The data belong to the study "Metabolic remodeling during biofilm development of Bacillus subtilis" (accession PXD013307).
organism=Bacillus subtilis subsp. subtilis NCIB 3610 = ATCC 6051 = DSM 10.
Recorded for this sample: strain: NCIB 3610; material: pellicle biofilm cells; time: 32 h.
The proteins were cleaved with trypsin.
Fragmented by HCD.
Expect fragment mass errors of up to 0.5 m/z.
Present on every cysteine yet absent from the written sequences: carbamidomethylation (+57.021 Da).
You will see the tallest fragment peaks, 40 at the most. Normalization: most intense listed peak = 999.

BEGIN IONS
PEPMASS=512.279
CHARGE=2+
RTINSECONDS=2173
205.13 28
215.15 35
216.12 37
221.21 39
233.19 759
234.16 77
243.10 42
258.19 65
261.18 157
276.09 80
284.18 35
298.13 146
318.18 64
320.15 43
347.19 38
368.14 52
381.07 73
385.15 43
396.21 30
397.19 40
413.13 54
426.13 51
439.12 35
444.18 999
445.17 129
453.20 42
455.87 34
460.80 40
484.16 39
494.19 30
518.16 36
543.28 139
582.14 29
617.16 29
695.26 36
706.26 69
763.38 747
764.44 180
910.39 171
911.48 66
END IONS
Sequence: LFGYVPAEK (0.99)
Molecular formula: C50H74N10O13
Monoisotopic mass: 1022.5437 Da
Share of listed intensity explained: 79%
Protein's organism: Bacillus subtilis
Peak identities: 233.19 a2, 243.10 b2-H2O, 258.19 y2-H2O, 261.18 b2, 276.09 y2, 318.18 b3, 347.19 y3, 426.13 y4-H2O, 444.18 y4, 445.17 y4 13C, 453.20 a4, 455.87 y8²⁺, 543.28 y5, 706.26 y6, 763.38 y7, 764.44 y7 13C, 910.39 y8, 911.48 y8 13C